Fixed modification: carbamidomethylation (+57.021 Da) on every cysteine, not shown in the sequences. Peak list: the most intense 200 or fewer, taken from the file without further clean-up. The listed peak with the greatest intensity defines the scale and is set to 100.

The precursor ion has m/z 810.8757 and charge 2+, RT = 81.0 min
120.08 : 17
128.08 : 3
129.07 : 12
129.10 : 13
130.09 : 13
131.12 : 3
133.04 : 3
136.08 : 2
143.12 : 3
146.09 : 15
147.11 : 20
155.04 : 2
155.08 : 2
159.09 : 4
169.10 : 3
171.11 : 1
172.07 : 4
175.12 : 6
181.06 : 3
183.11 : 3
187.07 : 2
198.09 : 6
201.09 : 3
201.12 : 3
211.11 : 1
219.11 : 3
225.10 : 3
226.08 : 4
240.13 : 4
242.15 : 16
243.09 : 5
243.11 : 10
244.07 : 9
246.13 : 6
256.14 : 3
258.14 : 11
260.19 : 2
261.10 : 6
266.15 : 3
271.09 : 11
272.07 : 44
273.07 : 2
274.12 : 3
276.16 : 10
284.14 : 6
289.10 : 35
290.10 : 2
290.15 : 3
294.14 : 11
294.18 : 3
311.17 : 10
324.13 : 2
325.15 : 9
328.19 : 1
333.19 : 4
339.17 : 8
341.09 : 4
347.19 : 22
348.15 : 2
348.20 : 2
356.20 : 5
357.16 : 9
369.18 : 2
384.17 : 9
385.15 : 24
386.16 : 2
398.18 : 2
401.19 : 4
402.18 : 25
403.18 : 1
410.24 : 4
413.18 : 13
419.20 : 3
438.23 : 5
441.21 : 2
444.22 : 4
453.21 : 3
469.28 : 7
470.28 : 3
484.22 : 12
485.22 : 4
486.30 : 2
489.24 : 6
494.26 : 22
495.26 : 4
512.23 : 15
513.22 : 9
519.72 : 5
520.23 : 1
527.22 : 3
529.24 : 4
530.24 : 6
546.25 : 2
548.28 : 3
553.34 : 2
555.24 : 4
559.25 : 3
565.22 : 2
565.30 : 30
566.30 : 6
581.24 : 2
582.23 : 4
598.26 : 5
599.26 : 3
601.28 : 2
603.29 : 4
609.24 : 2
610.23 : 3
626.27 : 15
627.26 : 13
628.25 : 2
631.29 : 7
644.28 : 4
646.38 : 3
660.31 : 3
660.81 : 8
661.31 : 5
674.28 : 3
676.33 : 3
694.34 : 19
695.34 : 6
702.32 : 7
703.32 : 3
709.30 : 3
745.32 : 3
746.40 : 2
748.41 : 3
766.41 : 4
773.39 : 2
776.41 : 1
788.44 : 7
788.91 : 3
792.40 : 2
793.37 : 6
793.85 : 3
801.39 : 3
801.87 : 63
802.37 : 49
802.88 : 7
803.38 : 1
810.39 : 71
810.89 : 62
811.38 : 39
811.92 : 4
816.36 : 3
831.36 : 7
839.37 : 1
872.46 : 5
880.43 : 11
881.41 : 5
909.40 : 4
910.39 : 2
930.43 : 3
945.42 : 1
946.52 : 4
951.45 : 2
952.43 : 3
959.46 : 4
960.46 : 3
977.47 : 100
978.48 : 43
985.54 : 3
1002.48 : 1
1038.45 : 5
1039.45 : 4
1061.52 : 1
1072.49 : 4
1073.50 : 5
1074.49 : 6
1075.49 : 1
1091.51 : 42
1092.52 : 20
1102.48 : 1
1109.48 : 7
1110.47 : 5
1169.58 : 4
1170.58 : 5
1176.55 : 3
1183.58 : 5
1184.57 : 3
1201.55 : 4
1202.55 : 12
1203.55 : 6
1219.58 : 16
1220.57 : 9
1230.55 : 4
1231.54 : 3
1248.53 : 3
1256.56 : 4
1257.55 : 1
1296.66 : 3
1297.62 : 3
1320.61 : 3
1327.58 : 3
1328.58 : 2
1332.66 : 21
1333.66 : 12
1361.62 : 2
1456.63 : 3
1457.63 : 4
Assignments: 147.11 y1, 276.16 y2, 347.19 y3, 494.26 y4, 565.30 y5, 694.34 y6, 977.47 y8, 489.24 y8^2, 1091.51 y9, 1219.58 y10, 1332.66 y11, 289.10 b2, 402.18 b3, 530.24 b4, 644.28 b5, 129.10 y1-18, 130.09 y1-17, 258.14 y2-18, 676.33 y6-18, 959.46 y8-18, 1073.50 y9-18, 1074.49 y9-17, 1202.55 y10-17, 271.09 b2-18, 272.07 b2-17, 384.17 b3-18, 385.15 b3-17, 512.23 b4-18, 513.22 b4-17, 626.27 b5-18, 627.26 b5-17, 909.40 b7-18, 1038.45 b8-18, 1109.48 b9-18, 1110.47 b9-17, 1256.56 b10-18, 1327.58 b11-18, 1456.63 b12-18, 1457.63 b12-17, 261.10 a2, 801.87 p-18^2, 201.09 EA internal, 219.11 AF internal, 242.15 LQ internal, 246.13 CL-28 internal, 256.14 PW-28 internal, 274.12 CL internal, 284.14 PW internal, 290.15 AFA internal, 348.15 EAF internal, 398.18 NPW internal, 413.18 PWE internal, 484.22 PWEA internal, 631.29 PWEAF internal, 702.32 PWEAFA internal, 120.08 imm F, 133.04 imm C(cam), 159.09 imm W, 273.07 b2-17 iso1, 290.10 b2 iso1, 348.20 y3 iso1, 386.16 b3-17 iso1, 403.18 b3 iso1, 495.26 y4 iso1, 566.30 y5 iso1, 695.34 y6 iso1, 703.32 PWEAFA internal iso1, 802.37 p-18^2 iso1, 802.88 p-18^2 iso2, 803.38 p-18^2 iso3, 910.39 b7-18 iso1, 960.46 y8-18 iso1, 978.48 y8 iso1, 1039.45 b8-18 iso1, 1075.49 y9-17 iso1, 1092.52 y9 iso1, 1203.55 y10-17 iso1, 1220.57 y10 iso1, 1328.58 b11-18 iso1, 1333.66 y11 iso1
Sequence: QCLQNPWEAFAEK (0.99)
Chemical formula: C72H105N19O22S
Theoretical neutral mass: 1619.7402 Da
Error: -2.1 ppm
Explained intensity: 61%
Backbone bonds with an ion: 10 of 12
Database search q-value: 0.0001
Measured neutral mass: 1619.737 Da

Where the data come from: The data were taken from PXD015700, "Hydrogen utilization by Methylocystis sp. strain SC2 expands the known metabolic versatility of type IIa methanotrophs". Derived from Methylocystis hydrogenophila. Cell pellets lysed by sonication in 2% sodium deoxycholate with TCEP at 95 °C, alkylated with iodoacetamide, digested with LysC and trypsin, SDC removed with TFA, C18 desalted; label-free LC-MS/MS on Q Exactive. Experimental condition: strain: SC2; material: cells. Protease for the digest: trypsin. What were the spectra measured on? Q Exactive.